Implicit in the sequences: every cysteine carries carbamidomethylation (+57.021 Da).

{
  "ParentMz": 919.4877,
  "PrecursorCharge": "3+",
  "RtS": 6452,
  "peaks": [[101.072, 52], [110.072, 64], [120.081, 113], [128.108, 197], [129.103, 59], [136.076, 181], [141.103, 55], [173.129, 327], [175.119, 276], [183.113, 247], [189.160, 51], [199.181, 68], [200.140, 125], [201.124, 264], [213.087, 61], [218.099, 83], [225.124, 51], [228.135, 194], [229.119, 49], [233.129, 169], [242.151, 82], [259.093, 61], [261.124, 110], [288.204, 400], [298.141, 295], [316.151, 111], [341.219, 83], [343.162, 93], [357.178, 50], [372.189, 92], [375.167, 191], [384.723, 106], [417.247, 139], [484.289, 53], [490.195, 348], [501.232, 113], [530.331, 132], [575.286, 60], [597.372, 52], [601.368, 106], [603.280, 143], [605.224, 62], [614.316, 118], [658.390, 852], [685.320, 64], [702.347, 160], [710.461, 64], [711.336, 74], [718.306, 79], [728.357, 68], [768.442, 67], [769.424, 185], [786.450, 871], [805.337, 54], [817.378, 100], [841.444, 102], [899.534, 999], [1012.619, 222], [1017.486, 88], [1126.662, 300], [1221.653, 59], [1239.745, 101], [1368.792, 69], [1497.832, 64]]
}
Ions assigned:
m/z 175.12: y1+
m/z 288.20: y2+
m/z 417.25: y3+
m/z 530.33: y4+
m/z 601.37: y5+
m/z 658.39: y6+
m/z 786.45: y7+
m/z 899.53: y8+
m/z 1012.62: y9+
m/z 1126.66: y10+
m/z 1239.75: y11+
m/z 1368.79: y12+
m/z 1497.83: y13+
m/z 201.12: b2+
m/z 316.15: b3+
m/z 805.34: b7+
m/z 1017.49: b9+
m/z 768.44: y7-H2O+
m/z 769.42: y7-NH3+
m/z 384.72: y7-H2O++
m/z 183.11: b2-H2O+
m/z 298.14: b3-H2O+
m/z 173.13: a2+
m/z 200.14: int(LN-CO)
m/z 213.09: int(DP)
m/z 228.14: int(LN)
m/z 229.12: int(DL)
m/z 233.13: int(PY-CO)
m/z 242.15: int(IQ)
m/z 259.09: int(EE)
m/z 261.12: int(PY)
m/z 341.22: int(LNI)
m/z 343.16: int(NDL)
m/z 357.18: int(ELN)
m/z 372.19: int(K(+114.04)E)
m/z 375.17: int(PYN)
m/z 490.20: int(DPYN)
m/z 501.23: int(K(+114.04)EE)
m/z 603.28: int(PYNDL)
m/z 614.32: int(K(+114.04)EEL)
m/z 702.35: int(PYNDLV)
m/z 101.07: Q immonium
m/z 136.08: Y immonium
First choice: VTDPYNDLVK(+114.04)EELNIIQGALELR (0.99)
Calculated mass: 2755.4392 Da
Precursor error: +0.7 ppm
Intensity explained: 85%
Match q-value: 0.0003
Source protein: Metal transporter CNNM2 (CNNM2, Q9H8M5)
Protein's organism: Homo sapiens

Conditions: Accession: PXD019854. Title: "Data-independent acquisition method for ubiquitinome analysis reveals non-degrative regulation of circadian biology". The sample originates from Homo sapiens. Conditions of this sample: strain: U2OS; material: cells; treatment: MG132 (proteasome inhibitor); dose: 10 µM; time: 4 h; medium: DMEM with 10% fetal bovine serum; extract: diGly (K-ε-GG) antibody enrichment; fraction: pool P2. Protease for the digest: trypsin. Which instrument and fragmentation? Q Exactive and HCD.